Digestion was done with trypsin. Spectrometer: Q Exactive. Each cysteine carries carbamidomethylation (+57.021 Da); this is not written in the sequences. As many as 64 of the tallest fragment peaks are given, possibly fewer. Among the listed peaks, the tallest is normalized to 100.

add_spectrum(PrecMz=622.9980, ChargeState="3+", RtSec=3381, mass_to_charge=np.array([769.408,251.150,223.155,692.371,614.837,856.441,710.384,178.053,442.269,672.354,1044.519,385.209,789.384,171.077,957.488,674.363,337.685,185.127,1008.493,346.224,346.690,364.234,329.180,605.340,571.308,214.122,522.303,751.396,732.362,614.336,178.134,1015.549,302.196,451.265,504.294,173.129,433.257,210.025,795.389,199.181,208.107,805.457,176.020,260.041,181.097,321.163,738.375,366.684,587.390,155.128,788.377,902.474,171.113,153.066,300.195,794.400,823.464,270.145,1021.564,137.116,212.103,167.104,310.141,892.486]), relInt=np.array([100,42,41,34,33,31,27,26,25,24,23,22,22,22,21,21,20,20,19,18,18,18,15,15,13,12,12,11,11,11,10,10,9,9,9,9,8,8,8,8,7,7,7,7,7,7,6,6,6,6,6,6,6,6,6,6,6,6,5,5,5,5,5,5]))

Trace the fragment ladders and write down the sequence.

Converting the precursor at m/z 622.9980 (3+) to neutral mass gives 1865.972 Da.

Here is the y series, read from the C-terminus and starting from water plus a proton (19.018):
y1 185.127: +166.109 = R(+10.01)
y3 329.180: +144.053 = tentatively G + S, order unknown
y4 442.269: +113.089 = L/I
y5 571.308: +129.039 = E
y6 672.354: +101.046 = T
y7 769.408: +97.054 = P
y8 856.441: +87.033 = S
y9 957.488: +101.047 = T
y10 1044.519: +87.031 = S
MH+ - last y ion: 822.46 = residues left unassigned

The b series is read from the N-terminus and starts from a proton (1.007):
b2 251.150: +250.143 = tentatively H + L/I, order unknown
b3 364.234: +113.084 = L/I
b4 451.265: +87.031 = S
b5 522.303: +71.038 = A
b7 710.384: +188.081 = tentatively G + M, or S + T, order unknown
b8 823.464: +113.080 = L/I

Combined: <gap 250.143>LSA<gap 188.081>LSTSPTEL<gap 144.053>R(+10.01). These steps give only the mass of each gap. L = Leu or Ile.

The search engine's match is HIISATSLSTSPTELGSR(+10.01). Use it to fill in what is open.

- HI: calculated 250.143, observed 250.143
- TS: calculated 188.080, observed 188.081
- GS: calculated 144.053, observed 144.053
The whole peptide comes to 1865.972 Da, against 1865.972 measured.

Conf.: very high
Interpreted peaks: y_7 (769.408); b_2 (251.150); a_2 (223.155); b_7-H2O (692.371); y_8 (856.441); b_7 (710.384); y_4 (442.269); y_6 (672.354); y_10 (1044.519); y_7++ (385.209); y_9 (957.488); y_1 (185.127); b_3-H2O (346.224); b_7-H2O++ (346.690); b_3 (364.234); y_3 (329.180); b_6-H2O (605.340); y_5 (571.308); b_5 (522.303); y_7-H2O (751.396); b_4 (451.265); b_5-H2O (504.294); b_4-H2O (433.257); b_8-H2O (805.457); int. LG (171.113); b_8 (823.464); b_9-H2O (892.486)